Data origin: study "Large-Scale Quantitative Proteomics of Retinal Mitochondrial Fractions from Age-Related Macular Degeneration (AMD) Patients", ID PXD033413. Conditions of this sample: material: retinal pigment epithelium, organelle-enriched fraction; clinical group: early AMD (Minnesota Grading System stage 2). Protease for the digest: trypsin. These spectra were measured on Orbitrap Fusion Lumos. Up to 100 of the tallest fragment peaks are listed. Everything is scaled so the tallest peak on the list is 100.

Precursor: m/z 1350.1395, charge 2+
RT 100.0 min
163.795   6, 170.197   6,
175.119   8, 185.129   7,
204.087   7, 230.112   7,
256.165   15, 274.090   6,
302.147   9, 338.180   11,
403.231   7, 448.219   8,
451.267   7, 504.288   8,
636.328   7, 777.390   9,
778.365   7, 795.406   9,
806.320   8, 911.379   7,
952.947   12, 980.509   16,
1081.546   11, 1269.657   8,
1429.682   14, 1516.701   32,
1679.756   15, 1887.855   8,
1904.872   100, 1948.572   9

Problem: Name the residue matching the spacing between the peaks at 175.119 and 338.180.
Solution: Here the gap is 163.061, a match for tyrosine (Y) with its residue mass of 163.063.

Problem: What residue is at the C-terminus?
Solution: The residue is arginine (R).

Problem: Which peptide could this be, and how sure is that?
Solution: AIAFTQYPQYSC[Carbamidomethyl]STTGSSLNAIYR
Posterior probability: 99%

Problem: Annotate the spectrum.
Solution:
y1: 175.119
y2: 338.180
y3: 451.267
y9: 980.509
y10: 1081.546
y12: 1269.657
y13: 1429.682
y14: 1516.701
y15: 1679.756
y17: 1904.872
y17^2: 952.947
b2: 185.129
b3: 256.165
b4: 403.231
b5: 504.288
b7: 795.406
y17-NH3: 1887.855
b7-H2O: 777.390
b7-NH3: 778.365
internal TQ: 230.112
internal AFTQ: 448.219